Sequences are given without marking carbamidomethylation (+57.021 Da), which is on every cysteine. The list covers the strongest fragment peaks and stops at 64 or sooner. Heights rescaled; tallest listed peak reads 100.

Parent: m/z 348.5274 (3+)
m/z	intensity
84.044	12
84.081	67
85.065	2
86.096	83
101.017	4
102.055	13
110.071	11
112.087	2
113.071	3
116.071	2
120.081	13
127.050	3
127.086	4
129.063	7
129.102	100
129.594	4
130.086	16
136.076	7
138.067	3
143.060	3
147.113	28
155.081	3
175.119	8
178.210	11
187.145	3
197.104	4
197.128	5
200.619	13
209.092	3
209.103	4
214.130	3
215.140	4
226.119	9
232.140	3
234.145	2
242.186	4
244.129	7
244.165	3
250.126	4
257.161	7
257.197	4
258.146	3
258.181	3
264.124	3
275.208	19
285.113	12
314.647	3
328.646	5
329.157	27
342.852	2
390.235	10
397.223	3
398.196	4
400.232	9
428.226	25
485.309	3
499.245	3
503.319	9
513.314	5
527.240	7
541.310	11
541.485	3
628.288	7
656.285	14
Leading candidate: (ac)-VDIGNDIKK (probable, 90%)
Mods: acetylation on the N-terminus
Chemical formula: C45H78N12O16
Precursor error: -5.3 ppm
Share of listed intensity explained: 53%
Neutral mass: 1042.560 Da
Stretches of unproven order: V1-N5
Fragment annotation:
y1	147.113
y2	275.208
y4	503.319
b6	656.285
y1-H2O	129.102
y1-NH3	130.086
y2-H2O	257.197
y2-NH3	258.181
y2-NH3^2	129.594
y4-H2O	485.309
a6	628.288
precursor-NH3^3	342.852
imm K-NH3	84.081
imm L/I	86.096

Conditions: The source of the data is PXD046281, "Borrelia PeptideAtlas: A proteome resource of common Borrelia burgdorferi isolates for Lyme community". The biological material was derived from Borreliella burgdorferi. Sample conditions: run type: fraction series; strain: B31-5A4; extract: total proteome, high pH reversed-phase fractionation; fraction: fraction 1.